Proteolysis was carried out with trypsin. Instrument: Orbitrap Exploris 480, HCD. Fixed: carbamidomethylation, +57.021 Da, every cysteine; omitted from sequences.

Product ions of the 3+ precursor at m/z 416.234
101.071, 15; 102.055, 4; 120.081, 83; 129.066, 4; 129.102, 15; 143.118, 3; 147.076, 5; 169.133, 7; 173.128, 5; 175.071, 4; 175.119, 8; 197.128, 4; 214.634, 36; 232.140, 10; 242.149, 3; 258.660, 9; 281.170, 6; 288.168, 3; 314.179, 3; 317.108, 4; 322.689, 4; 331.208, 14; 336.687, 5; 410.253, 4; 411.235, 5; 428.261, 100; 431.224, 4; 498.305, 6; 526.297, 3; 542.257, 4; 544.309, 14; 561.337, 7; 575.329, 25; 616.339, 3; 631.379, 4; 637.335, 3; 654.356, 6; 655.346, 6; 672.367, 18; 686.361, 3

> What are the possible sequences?
1) SSKAGLQFPVGR [very strong, 99%]

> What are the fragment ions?
175.119 is y1 | 232.140 is y2 | 331.208 is y3 | 428.261 is y4 | 214.634 is y4(2+) | 575.329 is y5 | 288.168 is y5(2+) | 175.071 is b2 | 431.224 is b5 | 544.309 is b6 | 672.367 is b7 | 336.687 is b7(2+) | 314.179 is y3-NH3 | 410.253 is y4-H2O | 411.235 is y4-NH3 | 686.361 is y6-NH3 | 526.297 is b6-H2O | 654.356 is b7-H2O | 655.346 is b7-NH3 | 147.076 is a2 | 129.066 is internal AG | 169.133 is internal PV-CO | 197.128 is internal PV | 242.149 is internal LQ | 101.071 is imm Q | 120.081 is imm F